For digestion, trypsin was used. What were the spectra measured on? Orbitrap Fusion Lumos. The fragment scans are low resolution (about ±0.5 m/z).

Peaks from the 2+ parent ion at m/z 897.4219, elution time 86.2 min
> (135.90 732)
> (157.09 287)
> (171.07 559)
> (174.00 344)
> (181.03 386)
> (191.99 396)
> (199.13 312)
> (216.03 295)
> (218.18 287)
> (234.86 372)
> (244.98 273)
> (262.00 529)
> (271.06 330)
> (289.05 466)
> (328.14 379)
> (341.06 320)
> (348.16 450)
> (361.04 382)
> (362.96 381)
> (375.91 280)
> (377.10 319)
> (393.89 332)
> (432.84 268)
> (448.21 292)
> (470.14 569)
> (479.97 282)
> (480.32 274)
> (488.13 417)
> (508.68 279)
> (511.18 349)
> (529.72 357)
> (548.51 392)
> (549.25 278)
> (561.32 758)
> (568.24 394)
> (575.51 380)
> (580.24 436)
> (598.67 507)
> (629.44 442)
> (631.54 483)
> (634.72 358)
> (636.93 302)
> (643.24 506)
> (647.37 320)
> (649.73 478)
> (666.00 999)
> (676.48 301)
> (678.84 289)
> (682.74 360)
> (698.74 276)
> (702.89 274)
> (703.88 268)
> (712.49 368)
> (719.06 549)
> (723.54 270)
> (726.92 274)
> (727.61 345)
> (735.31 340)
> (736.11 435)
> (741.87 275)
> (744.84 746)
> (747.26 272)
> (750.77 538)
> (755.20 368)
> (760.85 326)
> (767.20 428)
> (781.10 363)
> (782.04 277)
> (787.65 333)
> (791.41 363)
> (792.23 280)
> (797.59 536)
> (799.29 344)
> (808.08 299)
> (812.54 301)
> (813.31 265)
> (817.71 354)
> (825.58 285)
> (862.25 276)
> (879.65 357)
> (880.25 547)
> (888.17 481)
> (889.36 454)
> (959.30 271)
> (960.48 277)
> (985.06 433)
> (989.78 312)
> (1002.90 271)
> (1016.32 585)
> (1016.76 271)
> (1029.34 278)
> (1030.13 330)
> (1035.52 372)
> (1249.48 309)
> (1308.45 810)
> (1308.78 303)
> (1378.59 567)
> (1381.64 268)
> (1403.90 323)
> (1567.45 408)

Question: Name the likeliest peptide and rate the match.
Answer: TDAQAYQGAPDDPFVAK (99%)

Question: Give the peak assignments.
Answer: 561.32 = y5, 135.90 = Imm-Y, 1016.32 = y10, 1378.59 = y13, 791.41 = y7, 676.48 = y6, 218.18 = y2, 508.68 = y10++, 480.32 = y9++, 959.30 = y9